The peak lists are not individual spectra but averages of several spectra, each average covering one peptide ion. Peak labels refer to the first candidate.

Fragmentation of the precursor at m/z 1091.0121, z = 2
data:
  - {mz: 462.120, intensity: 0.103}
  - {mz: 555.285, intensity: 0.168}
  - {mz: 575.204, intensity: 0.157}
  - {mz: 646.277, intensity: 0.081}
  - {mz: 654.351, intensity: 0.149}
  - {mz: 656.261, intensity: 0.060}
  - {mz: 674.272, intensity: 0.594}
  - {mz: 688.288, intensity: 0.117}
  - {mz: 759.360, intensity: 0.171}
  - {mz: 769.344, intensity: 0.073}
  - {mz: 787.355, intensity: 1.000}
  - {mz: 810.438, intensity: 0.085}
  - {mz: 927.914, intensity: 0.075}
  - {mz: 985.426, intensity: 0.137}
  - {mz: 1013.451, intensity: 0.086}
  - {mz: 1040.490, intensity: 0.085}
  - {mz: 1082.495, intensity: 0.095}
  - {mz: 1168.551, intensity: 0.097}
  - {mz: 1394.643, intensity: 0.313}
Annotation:
555.285 → y4
654.351 → y5
810.438 → y7
1040.490 → y9
1168.551 → y11
1394.643 → y13
674.272 → b6
787.355 → b7
1013.451 → b9
656.261 → b6-H2O
769.344 → b7-H2O
646.277 → a6
759.360 → a7
1082.495 → precursor-NH3++
462.120 → internal DC[+57.0215]GE
Candidate: IVDC[+57.0215]GELPEGADDGVVNFFK - probable
Chemical formula: C96H145N23O33S | Matched intensity: 87%

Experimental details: Sample species: Zea mays. Fragmentation mode: CID.